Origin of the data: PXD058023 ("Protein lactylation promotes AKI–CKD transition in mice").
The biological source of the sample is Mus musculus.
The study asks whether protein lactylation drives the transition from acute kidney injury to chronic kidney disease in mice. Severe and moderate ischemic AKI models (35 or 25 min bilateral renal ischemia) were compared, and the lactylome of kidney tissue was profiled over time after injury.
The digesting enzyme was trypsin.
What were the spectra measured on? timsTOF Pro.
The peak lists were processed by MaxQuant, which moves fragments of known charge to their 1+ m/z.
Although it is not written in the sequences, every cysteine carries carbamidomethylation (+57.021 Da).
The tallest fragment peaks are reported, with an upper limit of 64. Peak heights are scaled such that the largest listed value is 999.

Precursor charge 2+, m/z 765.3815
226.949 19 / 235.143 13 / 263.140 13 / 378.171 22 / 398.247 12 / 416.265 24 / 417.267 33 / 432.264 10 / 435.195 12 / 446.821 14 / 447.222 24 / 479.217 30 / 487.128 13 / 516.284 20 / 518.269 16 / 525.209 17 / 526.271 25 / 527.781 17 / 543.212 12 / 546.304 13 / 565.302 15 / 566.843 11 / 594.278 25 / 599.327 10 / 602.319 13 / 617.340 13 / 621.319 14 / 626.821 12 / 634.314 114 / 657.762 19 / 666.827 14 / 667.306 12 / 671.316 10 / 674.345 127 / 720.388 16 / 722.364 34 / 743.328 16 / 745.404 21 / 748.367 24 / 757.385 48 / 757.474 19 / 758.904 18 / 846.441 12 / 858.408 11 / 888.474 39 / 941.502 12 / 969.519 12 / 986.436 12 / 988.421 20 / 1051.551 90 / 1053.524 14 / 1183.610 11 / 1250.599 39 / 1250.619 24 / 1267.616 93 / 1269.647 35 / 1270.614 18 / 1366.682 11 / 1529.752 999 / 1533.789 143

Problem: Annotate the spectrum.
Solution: y3+ 416.265 | y5+ 674.345 | y6+ 888.474 | y7+ 1051.551 | y7++ 526.271 | y9+ 1267.616 | y9++ 634.314 | y10+ 1366.682 | b2+ 263.140 | b3+ 378.171 | b4+ 479.217 | y9-NH3+ 1250.599 | a2+ 235.143 | prec+ 1529.752 | DTYK[+86.0368] internal 594.278

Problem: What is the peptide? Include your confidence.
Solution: YVDTYK[+86.0368]EELQR
Confidence: high, 90%